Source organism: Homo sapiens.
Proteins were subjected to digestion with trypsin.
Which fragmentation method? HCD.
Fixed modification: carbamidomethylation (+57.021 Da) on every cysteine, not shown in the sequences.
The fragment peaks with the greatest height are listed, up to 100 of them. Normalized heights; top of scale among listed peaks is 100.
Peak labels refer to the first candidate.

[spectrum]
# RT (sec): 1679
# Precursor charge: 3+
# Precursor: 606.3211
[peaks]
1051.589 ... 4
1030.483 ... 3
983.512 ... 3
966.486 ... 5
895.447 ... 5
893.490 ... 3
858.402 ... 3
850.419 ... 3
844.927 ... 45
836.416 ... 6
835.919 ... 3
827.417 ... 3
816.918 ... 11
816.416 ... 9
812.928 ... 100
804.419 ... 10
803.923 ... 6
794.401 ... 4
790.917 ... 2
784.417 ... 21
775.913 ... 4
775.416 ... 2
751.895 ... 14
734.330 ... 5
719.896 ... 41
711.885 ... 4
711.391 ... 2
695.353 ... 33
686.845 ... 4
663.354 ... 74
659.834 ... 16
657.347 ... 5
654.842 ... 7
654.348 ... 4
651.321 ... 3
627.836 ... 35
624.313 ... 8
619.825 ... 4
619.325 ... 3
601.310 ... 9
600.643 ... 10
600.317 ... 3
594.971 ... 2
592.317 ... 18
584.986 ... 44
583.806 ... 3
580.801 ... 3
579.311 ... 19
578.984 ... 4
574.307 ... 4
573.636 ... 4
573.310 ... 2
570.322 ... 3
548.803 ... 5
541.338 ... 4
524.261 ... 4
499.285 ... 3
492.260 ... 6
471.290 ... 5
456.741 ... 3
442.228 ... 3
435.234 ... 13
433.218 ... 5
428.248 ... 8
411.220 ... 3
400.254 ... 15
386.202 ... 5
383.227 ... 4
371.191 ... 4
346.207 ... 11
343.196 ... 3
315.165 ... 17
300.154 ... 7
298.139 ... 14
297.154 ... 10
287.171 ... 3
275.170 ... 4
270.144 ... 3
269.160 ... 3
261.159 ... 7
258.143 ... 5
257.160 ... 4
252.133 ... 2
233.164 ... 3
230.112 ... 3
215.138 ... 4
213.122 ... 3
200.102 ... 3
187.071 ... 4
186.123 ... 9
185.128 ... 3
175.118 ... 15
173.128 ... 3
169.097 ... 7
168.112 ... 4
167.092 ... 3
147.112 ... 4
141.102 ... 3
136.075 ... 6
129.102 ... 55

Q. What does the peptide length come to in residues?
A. The peptide has 16 residues.

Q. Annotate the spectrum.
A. y1 at 175.118, y3 at 435.234, y8++ at 524.261, y9++ at 580.801, y10++ at 624.313, y11++ at 659.834, y12++ at 695.353, y13++ at 751.895, y14++ at 816.416, y15++ at 844.927, b2 at 186.123, b3 at 315.165, b4 at 428.248, b5 at 499.285, b6 at 570.322, b7 at 657.347, y4-NH3 at 574.307, y6-NH3 at 858.402, y8-CH4SO at 983.512, y8-NH3 at 1030.483, y8-CH4SO++ at 492.260, y9-CH4SO++ at 548.803, y10-CH4SO++ at 592.317, y11-CH4SO++ at 627.836, y11-NH3++ at 651.321, y12-CH4SO++ at 663.354, y12-NH3++ at 686.845, y13-CH4SO++ at 719.896, y14-CH4SO++ at 784.417, y15-CH4SO++ at 812.928, y15-H2O++ at 835.919, y15-NH3++ at 836.416, b2-H2O at 168.112, b2-NH3 at 169.097, b3-H2O at 297.154, b3-NH3 at 298.139, b4-NH3 at 411.220, a3 at 287.171, a4 at 400.254, a5 at 471.290, parent-CH4SO+++ at 584.986, parent-H2O+++ at 600.317, parent-NH3+++ at 600.643, internal IA at 185.128, internal GE at 187.071, internal AAS at 230.112, internal GEI at 300.154, internal IAAS at 343.196, internal GEIA at 371.191, imm Y at 136.075, y14++ isotope at 816.918

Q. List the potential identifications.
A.
- KGEIAASIATHM[+15.9949]RPYR (prob. 99%)

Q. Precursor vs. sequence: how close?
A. The theoretical m/z is 606.3211, which gives an error of 0.0 ppm.